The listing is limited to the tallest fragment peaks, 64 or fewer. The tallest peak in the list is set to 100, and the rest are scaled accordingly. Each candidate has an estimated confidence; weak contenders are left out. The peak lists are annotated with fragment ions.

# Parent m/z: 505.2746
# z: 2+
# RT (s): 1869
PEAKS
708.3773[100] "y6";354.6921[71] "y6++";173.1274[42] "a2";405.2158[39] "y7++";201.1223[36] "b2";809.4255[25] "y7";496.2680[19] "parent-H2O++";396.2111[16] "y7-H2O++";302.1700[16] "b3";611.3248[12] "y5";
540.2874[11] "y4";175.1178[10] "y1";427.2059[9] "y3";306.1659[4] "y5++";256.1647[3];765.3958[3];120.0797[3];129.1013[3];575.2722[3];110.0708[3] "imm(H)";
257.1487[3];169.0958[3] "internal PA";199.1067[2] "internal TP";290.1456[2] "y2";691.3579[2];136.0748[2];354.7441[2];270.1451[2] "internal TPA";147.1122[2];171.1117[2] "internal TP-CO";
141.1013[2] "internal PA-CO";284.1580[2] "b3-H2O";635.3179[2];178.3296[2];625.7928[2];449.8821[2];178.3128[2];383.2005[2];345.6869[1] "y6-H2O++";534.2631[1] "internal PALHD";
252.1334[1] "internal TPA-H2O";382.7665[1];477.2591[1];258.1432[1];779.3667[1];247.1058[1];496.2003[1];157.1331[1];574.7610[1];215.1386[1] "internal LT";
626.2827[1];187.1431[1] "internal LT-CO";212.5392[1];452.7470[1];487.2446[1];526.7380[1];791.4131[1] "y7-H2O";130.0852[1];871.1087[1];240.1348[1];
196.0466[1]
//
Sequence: SLTPALHDR [secure]
Modifications: none
Formula: C43H72N14O14
Calculated mass: 1008.5352 Da
Mass error: -0.6 ppm
Matched intensity: 88%
Cleavages seen: 7 of 8
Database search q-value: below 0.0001
Observed mass: 1008.535 Da
Cleavage: one end was not made by the enzyme
Order taken from the database: S1-L2

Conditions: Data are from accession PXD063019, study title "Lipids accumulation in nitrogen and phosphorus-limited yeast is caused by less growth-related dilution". The study covers Yarrowia lipolytica and Rhodotorula toruloides. Sample details: strain: IFO0880; material: cells; method: label-free data-dependent acquisition, Orbitrap Fusion Lumos. Enzymatic digestion was performed using trypsin. These are HCD spectra.